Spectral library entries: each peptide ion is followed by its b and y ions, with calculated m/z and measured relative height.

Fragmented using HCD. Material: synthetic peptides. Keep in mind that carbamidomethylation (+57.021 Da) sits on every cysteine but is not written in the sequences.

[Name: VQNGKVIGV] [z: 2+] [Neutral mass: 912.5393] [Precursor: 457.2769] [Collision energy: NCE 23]
#1 118.086 -- 60 y1
#2 175.108 -- 260 y2
#3 228.134 -- 609 b2
#4 288.192 -- 50 y3
#5 342.177 -- 50 b3
#6 370.227 -- 20 b7²⁺
#7 387.260 -- 10 y4
#8 398.737 -- 160 b8²⁺
#9 407.743 -- 260 y8²⁺
#10 527.294 -- 20 b5
#11 572.377 -- 140 y6
#12 626.362 -- 100 b6
#13 686.420 -- 999 y7
#14 739.446 -- 270 b7
#15 796.468 -- 110 b8
#16 814.478 -- 40 y8

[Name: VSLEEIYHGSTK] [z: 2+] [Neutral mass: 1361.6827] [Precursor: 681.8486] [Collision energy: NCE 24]
#1 147.113 -- 215 y1
#2 187.108 -- 228 b2
#3 248.160 -- 76 y2
#4 300.192 -- 76 b3
#5 335.193 -- 51 y3
#6 392.214 -- 291 y4
#7 429.234 -- 164 b4
#8 467.735 -- 38 y8²⁺
#9 529.273 -- 266 y5
#10 532.256 -- 164 y9²⁺
#11 558.277 -- 152 b5
#12 588.798 -- 974 y10²⁺
#13 632.314 -- 999 y11²⁺
#14 671.361 -- 76 b6
#15 692.336 -- 607 y6
#16 805.420 -- 341 y7
#17 834.424 -- 51 b7
#18 934.463 -- 569 y8
#19 971.483 -- 89 b8
#20 1028.505 -- 76 b9
#21 1063.505 -- 607 y9
#22 1115.537 -- 38 b10
#23 1176.589 -- 190 y10
#24 1216.584 -- 63 b11
#25 1263.622 -- 101 y11

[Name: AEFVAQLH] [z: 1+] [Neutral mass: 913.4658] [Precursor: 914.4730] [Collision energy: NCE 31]
#1 156.077 -- 869 y1
#2 201.087 -- 290 b2
#3 269.161 -- 659 y2
#4 348.155 -- 999 b3
#5 397.219 -- 260 y3
#6 447.224 -- 659 b4
#7 468.257 -- 549 y4
#8 518.261 -- 609 b5
#9 567.325 -- 120 y5
#10 646.320 -- 370 b6
#11 714.393 -- 160 y6
#12 759.404 -- 300 b7

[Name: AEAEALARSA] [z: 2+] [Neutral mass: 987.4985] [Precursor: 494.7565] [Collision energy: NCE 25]
#1 177.087 -- 80 y2
#2 201.087 -- 839 b2
#3 272.124 -- 360 b3
#4 333.188 -- 120 y3
#5 359.198 -- 10 y7²⁺
#6 394.717 -- 120 y8²⁺
#7 401.167 -- 150 b4
#8 404.225 -- 430 y4
#9 406.717 -- 70 b8²⁺
#10 450.233 -- 40 b9²⁺
#11 459.238 -- 40 y9²⁺
#12 472.204 -- 110 b5
#13 517.309 -- 440 y5
#14 585.288 -- 70 b6
#15 588.346 -- 719 y6
#16 656.325 -- 20 b7
#17 717.389 -- 430 y7
#18 788.426 -- 999 y8
#19 812.426 -- 100 b8
#20 899.458 -- 40 b9
#21 917.469 -- 20 y9

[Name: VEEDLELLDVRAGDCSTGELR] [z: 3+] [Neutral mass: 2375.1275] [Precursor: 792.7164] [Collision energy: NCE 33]
#1 175.119 -- 190 y1
#2 229.118 -- 460 b2
#3 288.203 -- 170 y2
#4 358.161 -- 180 b3
#5 473.188 -- 110 b4
#6 586.272 -- 30 b5
#7 611.286 -- 50 y11²⁺
#8 660.820 -- 999 y12²⁺
#9 718.333 -- 250 y13²⁺
#10 774.875 -- 240 y14²⁺
#11 822.377 -- 210 y7
#12 831.417 -- 470 y15²⁺
#13 895.939 -- 589 y16²⁺
#14 952.481 -- 370 y17²⁺
#15 1009.994 -- 410 y18²⁺
#16 1074.516 -- 539 y19²⁺
#17 1139.037 -- 130 y20²⁺

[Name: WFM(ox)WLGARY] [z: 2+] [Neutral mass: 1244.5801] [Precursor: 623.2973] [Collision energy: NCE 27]
#1 182.081 -- 190 y1
#2 334.155 -- 180 b2
#3 338.182 -- 70 y2
#4 409.219 -- 70 y3
#5 456.723 -- 110 y7²⁺
#6 466.241 -- 689 y4
#7 481.190 -- 320 b3
#8 530.258 -- 90 y8²⁺
#9 579.325 -- 370 y5
#10 667.270 -- 60 b4
#11 765.404 -- 709 y6
#12 780.354 -- 50 b5
#13 912.440 -- 999 y7
#14 1059.508 -- 440 y8

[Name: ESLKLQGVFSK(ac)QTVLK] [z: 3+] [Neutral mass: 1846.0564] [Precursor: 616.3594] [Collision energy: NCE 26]
#1 147.113 -- 200 y1
#2 217.082 -- 30 b2
#3 260.197 -- 170 y2
#4 359.265 -- 80 y3
#5 378.716 -- 10 b7²⁺
#6 379.742 -- 70 y6²⁺
#7 423.258 -- 250 y7²⁺
#8 428.250 -- 70 b8²⁺
#9 458.261 -- 10 b4
#10 460.313 -- 130 y4
#11 496.792 -- 689 y8²⁺
#12 501.785 -- 20 b9²⁺
#13 545.301 -- 20 b10²⁺
#14 546.327 -- 30 y9²⁺
#15 571.345 -- 60 b5
#16 574.837 -- 20 y10²⁺
#17 588.372 -- 300 y5
#18 695.409 -- 10 y12²⁺
#19 699.404 -- 70 b6
#20 744.906 -- 30 b13²⁺
#21 756.425 -- 290 b7
#22 758.477 -- 340 y6
#23 815.998 -- 100 y14²⁺
#24 845.509 -- 899 y7
#25 855.493 -- 310 b8
#26 859.514 -- 70 y15²⁺
#27 992.578 -- 999 y8
#28 1002.562 -- 70 b9
#29 1089.594 -- 40 b10
#30 1091.646 -- 10 y9
#31 1148.667 -- 60 y10

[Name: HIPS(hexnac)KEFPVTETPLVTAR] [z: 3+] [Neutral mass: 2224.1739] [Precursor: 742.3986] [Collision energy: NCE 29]
#1 175.119 -- 40 y1
#2 251.150 -- 659 b2
#3 328.708 -- 60 y6²⁺
#4 347.204 -- 40 y3
#5 379.232 -- 10 y7²⁺
#6 446.272 -- 10 y4
#7 592.338 -- 50 y11²⁺
#8 656.409 -- 280 y6
#9 665.872 -- 20 y12²⁺
#10 757.457 -- 120 y7
#11 794.441 -- 20 y14²⁺
#12 886.499 -- 999 y8
#13 987.547 -- 210 y9
#14 988.023 -- 130 y16²⁺
#15 1086.615 -- 40 y10
#16 1183.668 -- 200 y11
#17 1330.737 -- 30 y12
#18 1459.779 -- 20 y13

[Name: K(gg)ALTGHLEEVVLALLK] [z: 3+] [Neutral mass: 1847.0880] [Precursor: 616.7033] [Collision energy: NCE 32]
#1 147.113 -- 360 y1
#2 187.144 -- 10 y3²⁺
#3 260.197 -- 350 y2
#4 314.182 -- 210 b2
#5 361.701 -- 549 b6²⁺
#6 373.281 -- 170 y3
#7 418.243 -- 190 b7²⁺
#8 427.266 -- 170 b3
#9 444.318 -- 220 y4
#10 482.764 -- 240 b8²⁺
#11 528.314 -- 50 b4
#12 547.285 -- 390 b9²⁺
#13 557.402 -- 270 y5
#14 585.336 -- 160 b5
#15 596.820 -- 460 b10²⁺
#16 632.387 -- 200 y11²⁺
#17 646.354 -- 519 b11²⁺
#18 656.471 -- 370 y6
#19 660.898 -- 230 y12²⁺
#20 702.896 -- 360 b12²⁺
#21 711.422 -- 400 y13²⁺
#22 722.394 -- 340 b6
#23 738.414 -- 350 b13²⁺
#24 755.539 -- 280 y7
#25 767.964 -- 999 y14²⁺
#26 794.956 -- 80 b14²⁺
#27 803.482 -- 579 y15²⁺
#28 835.478 -- 40 b7
#29 884.582 -- 440 y8
#30 964.521 -- 30 b8
#31 1013.624 -- 609 y9
#32 1093.564 -- 70 b9
#33 1126.708 -- 260 y10
#34 1192.632 -- 60 b10
#35 1291.700 -- 40 b11
#36 1320.789 -- 20 y12
#37 1475.822 -- 30 b13